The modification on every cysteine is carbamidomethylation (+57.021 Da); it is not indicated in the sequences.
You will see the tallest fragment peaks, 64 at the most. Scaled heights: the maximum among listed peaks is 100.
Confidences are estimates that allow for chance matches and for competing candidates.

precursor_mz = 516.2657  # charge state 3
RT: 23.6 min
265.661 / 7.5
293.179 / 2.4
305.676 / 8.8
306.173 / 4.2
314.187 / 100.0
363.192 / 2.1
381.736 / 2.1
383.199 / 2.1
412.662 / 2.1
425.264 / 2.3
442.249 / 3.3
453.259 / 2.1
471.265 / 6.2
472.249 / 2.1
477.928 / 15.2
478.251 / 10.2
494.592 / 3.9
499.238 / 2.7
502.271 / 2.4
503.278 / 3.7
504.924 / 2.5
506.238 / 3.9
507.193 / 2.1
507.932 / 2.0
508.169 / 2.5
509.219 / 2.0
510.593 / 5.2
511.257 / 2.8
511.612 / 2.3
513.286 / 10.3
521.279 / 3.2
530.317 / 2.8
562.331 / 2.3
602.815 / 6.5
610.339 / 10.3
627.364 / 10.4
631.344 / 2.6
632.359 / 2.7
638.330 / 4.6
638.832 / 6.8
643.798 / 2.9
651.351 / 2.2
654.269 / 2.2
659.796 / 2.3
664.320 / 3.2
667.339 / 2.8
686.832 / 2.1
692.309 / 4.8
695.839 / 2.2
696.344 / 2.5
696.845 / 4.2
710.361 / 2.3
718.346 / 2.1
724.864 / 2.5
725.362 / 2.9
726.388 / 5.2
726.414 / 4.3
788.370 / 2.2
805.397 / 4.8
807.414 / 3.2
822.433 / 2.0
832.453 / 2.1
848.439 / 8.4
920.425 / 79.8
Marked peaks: y4+ 530.317, y4++ 265.661, y5+ +P 627.364, y5++ 314.187, y8++ +WLD 521.279, y9++ +Y 602.815, y10++ +A 638.330, b4+ 506.238, b5+ +W 692.309, b6+ +L 805.397, b7+ +D 920.425, b11++ 686.832, y3-NH3+ 442.249, y4-NH3+ 513.286, y5-NH3+ 610.339, y5-NH3++ 305.676, y6-NH3+ 725.362, y6-NH3++ 363.192, b6-NH3+ 788.370, a5+ 664.320, prec-NH3+++ 510.593, int(PAQR) 453.259, y10++ isotope 638.832
Assignment: DRAYWLDPAQRR (0.99)
Modified residues: none; Formula: C68H103N23O19; Theoretical neutral mass: 1545.7801 Da; Matched intensity: 67%; Cleavages seen: 8 of 11; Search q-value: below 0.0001; Precursor neutral mass: 1545.775 Da

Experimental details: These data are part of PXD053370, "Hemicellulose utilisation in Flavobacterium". Source species: Flavobacterium sp. F52. Recorded for this sample: strain: DSM2064 (UW101); material: whole cells; medium: minimal A medium with glucose. The protease here was trypsin. Mass spectrometer: Orbitrap Fusion.